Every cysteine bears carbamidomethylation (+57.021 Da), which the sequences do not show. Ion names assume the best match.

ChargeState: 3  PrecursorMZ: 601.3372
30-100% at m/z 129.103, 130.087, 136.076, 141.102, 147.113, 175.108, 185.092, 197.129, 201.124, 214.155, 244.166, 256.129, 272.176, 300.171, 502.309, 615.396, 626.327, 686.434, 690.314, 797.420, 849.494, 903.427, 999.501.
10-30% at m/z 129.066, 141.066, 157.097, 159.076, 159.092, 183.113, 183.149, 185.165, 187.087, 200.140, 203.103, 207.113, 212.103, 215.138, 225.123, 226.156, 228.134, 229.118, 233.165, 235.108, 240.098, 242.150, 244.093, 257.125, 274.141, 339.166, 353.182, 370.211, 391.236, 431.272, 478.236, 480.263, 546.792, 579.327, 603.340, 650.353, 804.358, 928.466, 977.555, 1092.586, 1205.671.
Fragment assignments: 136.08 imm Y, 130.09 y1-NH3, 686.43 y6, 129.10 y1-H2O, 615.40 y5, 502.31 y4, 147.11 y1, 849.49 y7, 214.16 a2, 353.18 b3-NH3, 225.12 b2-NH3, 242.15 b2, 1092.59 y9, 480.26 b4-H2O, 579.33 b5-H2O, 603.34 y10^2, 546.79 y9^2, 977.56 y8, 431.27 y3, 1205.67 y10, 370.21 b3
Top candidate: QLQQVLDQYALAQRK
Certainty: firm
Mods: none
Precursor mass error: +2.8 ppm
Backbone bonds with an ion: 11 of 14
Protein: Paramyosin (unc-15, P10567)
Location: 591-605
Taxon: Caenorhabditis elegans
Order not shown by the fragments: Q1-L2, Q4-V5, Q13-R14
Likely interfering peptide: TTAMFSATFPK/2 at m/z 601.30, with 203.10 b2, 244.17 y2, 274.14 b3, 391.24 y3, 650.35 y6, 797.42 y7, 928.47 y8, 999.50 y9

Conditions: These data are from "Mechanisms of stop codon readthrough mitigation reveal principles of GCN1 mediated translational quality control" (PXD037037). Species listed for the study: Caenorhabditis elegans and Homo sapiens. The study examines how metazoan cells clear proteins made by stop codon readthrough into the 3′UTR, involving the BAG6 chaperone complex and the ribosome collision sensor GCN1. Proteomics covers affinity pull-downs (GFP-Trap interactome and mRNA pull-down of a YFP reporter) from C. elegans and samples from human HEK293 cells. The digest was prepared with trypsin. MS2 spectra: HCD, acquired on Q Exactive HF.